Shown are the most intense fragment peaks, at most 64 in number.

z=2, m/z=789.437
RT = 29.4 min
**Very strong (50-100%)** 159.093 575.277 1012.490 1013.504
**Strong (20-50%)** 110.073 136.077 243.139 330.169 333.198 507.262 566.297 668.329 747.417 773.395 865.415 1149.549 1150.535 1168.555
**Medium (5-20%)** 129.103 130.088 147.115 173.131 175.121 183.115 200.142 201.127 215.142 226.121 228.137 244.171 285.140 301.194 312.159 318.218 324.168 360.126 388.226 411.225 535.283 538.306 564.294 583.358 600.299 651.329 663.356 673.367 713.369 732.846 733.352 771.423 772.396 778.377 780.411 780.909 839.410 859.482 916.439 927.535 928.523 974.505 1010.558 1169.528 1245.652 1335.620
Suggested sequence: AGAGVAHSPPSTLVWK [30%]
Observed mass: 1576.859 Da
Assignments: 110.073 is imm. H, 129.103 is y1-H2O+, 130.088 is y1-NH3+, 147.115 is y1+, 159.093 is imm. W, 333.198 is y2+, 564.294 is b7+, 651.329 is b8+, 780.411 is parent-H2O++, 780.909 is parent-NH3++, 927.535 is y8+, 1245.652 is b14+

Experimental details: The sample derives from Homo sapiens. Sample details: strain: HK-2; material: cells. Protease for the digest: trypsin. Mass spectrometer Q Exactive, fragmentation HCD.